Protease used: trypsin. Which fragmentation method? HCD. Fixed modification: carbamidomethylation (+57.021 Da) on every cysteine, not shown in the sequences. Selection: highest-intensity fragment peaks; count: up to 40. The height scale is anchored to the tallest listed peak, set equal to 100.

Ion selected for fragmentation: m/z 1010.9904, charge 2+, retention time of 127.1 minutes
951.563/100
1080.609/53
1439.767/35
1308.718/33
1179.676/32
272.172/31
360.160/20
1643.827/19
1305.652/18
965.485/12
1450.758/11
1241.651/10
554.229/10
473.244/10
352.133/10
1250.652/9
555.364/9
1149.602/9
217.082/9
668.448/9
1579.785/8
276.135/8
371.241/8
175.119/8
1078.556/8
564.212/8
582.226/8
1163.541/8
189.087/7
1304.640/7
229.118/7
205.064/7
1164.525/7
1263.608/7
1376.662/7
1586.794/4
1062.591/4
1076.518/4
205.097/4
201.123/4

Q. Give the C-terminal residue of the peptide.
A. Arginine, i.e. R.

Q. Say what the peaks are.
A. 951.56 -> y9 | 1080.61 -> y10 | 1439.77 -> y13 | 1308.72 -> y12 | 1179.68 -> y11 | 272.17 -> y2 | 360.16 -> int. MEV | 1643.83 -> y15 | 554.23 -> a5 | 352.13 -> int. M(ox)GF | 555.36 -> y5 | 668.45 -> y6 | 371.24 -> y3 | 175.12 -> y1 | 564.21 -> b5-H2O | 582.23 -> b5 | 229.12 -> int. EV | 205.06 -> int. M(ox)G | 1062.59 -> y10-H2O | 205.10 -> int. GF | 201.12 -> int. EV-CO

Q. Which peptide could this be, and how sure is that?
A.
#1 TEM(ox)GFMEVEPGEIALVPR, probability 99%

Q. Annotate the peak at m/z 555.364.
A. m/z 555.364 is due to y5, that is, the last 5 residues (ALVPR), charge 1+.

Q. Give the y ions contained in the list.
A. y1, y2, y3, y5, y6, y9, y10, y11, y12, y13 and y15.

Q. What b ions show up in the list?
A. b5.